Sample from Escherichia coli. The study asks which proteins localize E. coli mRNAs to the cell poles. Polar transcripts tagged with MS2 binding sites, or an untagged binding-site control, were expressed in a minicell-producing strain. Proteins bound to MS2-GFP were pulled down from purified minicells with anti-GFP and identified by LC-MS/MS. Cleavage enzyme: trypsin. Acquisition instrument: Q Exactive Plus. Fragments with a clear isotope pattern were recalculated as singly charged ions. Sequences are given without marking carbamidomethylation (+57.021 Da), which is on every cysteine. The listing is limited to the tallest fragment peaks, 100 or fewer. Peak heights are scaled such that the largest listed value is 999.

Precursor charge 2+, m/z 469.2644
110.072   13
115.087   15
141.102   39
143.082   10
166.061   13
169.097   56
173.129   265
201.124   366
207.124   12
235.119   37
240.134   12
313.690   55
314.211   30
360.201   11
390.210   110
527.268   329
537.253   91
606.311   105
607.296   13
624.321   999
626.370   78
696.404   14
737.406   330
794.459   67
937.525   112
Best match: TVLPHGTGR
Match confidence: 99%
Mods: none; Molecular formula: C40H68N14O12; Calculated mass: 936.5141 Da; Error: +0.1 ppm; Cleavages seen: 4 of 8; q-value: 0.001; Precursor neutral mass: 936.514 Da; Specificity: one end was not made by the enzyme
Peak annotations: {"y6+": 624.321, "b2+": 201.124, "y7+": 737.406, "y5+": 527.268, "a2+": 173.129, "prec+": 937.525, "y4+": 390.210, "y6-H2O+": 606.311, "internal-PH": 235.119, "b3+": 314.211, "y6-NH3+": 607.296, "Imm-H": 110.072, "internal-PH-CO": 207.124, "y7-H2O++": 360.201}